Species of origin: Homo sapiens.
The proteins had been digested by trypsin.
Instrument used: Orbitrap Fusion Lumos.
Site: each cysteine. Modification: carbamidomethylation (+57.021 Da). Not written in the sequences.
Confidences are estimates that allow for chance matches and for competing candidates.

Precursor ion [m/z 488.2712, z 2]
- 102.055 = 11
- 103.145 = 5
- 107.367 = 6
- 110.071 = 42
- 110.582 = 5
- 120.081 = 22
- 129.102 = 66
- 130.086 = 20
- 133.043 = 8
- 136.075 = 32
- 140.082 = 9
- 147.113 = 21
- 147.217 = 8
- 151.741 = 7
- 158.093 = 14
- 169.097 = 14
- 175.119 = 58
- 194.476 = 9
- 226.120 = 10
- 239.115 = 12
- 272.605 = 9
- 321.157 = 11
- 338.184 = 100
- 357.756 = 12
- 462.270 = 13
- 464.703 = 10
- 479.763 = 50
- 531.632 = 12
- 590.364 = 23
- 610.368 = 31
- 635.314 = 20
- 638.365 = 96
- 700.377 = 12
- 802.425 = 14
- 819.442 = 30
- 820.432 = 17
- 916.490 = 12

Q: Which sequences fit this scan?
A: RALPAEYR - high

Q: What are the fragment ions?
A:
338.18,y2+
638.37,b6+
175.12,y1+
479.76,precursor-NH3++
136.08,Y immonium
610.37,a6+
819.44,y7+
635.31,y5+
802.43,y7-NH3+
169.10,PA internal
158.09,y1-NH3+
321.16,y2-NH3+
102.06,E immonium

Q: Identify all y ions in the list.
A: y1, y2, y5 and y7.

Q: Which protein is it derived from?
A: Serine protease 33 (PRSS33, Q8NF86), residues 82 to 89.